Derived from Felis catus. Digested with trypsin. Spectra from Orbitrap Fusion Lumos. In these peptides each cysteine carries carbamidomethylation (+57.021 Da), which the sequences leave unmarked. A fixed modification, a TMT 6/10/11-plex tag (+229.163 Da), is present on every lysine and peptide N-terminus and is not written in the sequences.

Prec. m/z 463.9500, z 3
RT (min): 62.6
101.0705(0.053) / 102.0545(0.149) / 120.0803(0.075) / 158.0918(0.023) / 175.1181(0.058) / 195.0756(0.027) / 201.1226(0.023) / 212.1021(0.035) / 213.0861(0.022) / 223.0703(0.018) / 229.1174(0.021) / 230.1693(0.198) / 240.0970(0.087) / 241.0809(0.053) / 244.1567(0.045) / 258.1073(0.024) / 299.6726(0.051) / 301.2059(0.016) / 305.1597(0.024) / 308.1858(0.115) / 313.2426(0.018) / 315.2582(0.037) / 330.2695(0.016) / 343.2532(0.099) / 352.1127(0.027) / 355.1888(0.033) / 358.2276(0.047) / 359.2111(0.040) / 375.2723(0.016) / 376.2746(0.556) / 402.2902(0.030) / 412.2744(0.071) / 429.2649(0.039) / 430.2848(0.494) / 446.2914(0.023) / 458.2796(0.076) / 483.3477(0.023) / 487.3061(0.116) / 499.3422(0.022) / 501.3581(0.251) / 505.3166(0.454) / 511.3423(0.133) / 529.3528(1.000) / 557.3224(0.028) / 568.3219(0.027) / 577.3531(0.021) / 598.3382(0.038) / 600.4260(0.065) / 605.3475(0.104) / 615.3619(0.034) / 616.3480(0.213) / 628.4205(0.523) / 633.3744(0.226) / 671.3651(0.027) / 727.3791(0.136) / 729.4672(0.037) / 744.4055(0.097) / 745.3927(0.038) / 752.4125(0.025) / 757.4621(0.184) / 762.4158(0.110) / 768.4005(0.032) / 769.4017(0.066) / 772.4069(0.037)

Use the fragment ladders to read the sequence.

The precursor m/z of 463.9500 at charge 3+ translates to a neutral mass of 1388.828 Da.

y series, reading in from the C-terminus, initial value water plus a proton (19.018):
y1 376.2746: +357.2568 = K(+229.16)
y2 505.3166: +129.0420 = E
y3 633.3744: +128.0578 = Q
y4 762.4158: +129.0414 = E
End of the y ladder to MH+: 627.42 = a stretch that the mass alone does not identify

The b-ion series, read from the N-terminus, with a start of 1.007 (one proton):
b1 343.2532: +342.2459 = L/I with the terminal +229.16
b2 430.2848: +87.0316 = S
b3 529.3528: +99.0680 = V
b4 628.4205: +99.0677 = V
b5 757.4621: +129.0416 = E
Delta (MH+ - H2O - last b): 614.36 = a stretch that the mass alone does not identify

The sequence assigned to this spectrum is LSVVEQEK, and its computed mass is 1388.828 Da. The masses do not tell L from I, so that choice is not read from the ladders.

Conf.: high, 99%
Ion assignments:
Q immonium 101.0705
E immonium 102.0545
internal VE-CO 201.1226
internal VE 229.1174
tag ion 230.1693
internal EQ-H2O 240.0970
y(2)-H2O^2 244.1567
internal EQ 258.1073
y(3)-H2O^2 308.1858
a(1) 315.2582
b(1) 343.2532
y(1) 376.2746
a(2) 402.2902
b(2)-H2O 412.2744
b(2) 430.2848
y(2)-H2O 487.3061
a(3) 501.3581
y(2) 505.3166
b(3)-H2O 511.3423
b(3) 529.3528
a(4) 600.4260
y(3)-H2O 615.3619
y(3)-NH3 616.3480
b(4) 628.4205
y(3) 633.3744
a(5) 729.4672
y(4)-H2O 744.4055
y(4)-NH3 745.3927
b(5) 757.4621
y(4) 762.4158